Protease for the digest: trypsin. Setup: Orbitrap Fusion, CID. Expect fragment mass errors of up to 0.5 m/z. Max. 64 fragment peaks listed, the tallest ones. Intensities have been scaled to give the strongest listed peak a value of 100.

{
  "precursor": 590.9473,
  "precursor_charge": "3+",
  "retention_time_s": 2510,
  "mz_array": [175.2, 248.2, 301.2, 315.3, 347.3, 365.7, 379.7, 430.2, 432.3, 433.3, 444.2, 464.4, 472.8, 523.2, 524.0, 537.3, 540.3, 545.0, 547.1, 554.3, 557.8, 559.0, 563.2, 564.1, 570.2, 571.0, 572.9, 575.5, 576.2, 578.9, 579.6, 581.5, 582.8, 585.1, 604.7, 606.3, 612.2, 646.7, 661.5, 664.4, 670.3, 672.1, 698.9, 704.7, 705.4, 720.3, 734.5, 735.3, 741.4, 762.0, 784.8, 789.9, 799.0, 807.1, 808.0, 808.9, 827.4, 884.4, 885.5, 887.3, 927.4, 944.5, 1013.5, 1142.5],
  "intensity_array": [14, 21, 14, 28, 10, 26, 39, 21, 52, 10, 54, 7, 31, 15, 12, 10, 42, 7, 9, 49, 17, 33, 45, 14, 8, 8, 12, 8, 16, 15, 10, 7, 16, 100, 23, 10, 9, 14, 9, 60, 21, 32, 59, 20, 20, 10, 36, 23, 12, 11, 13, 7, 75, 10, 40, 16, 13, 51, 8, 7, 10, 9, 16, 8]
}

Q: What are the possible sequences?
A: (+229.16)-RGGEEEGYTMGAER 0.99

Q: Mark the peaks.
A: y1 175.2, b4^2 315.3, b5^2 379.7, y4 432.3, y4 isotope 433.3, b6^2 444.2, b7^2 472.8, b8^2 554.3, y5 563.2, y5 isotope 564.1, precursor-H2O^3 585.1, b9^2 604.7, b10-H2O^2 661.5, y6 664.4, b10^2 670.3, b11^2 698.9, b12^2 734.5, b5-NH3 741.4, b13-H2O^2 789.9, b13^2 799.0, y7 827.4, y8 884.4, y8 isotope 885.5, b6 887.3, b7 944.5, y9 1013.5, y10 1142.5

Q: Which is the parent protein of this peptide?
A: Uncharacterized protein (PAPYR_9221, A0ABQ8U8V7), residues 187 to 200.

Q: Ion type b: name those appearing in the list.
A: b4, b5, b6, b7, b8, b9, b10, b11, b12 and b13.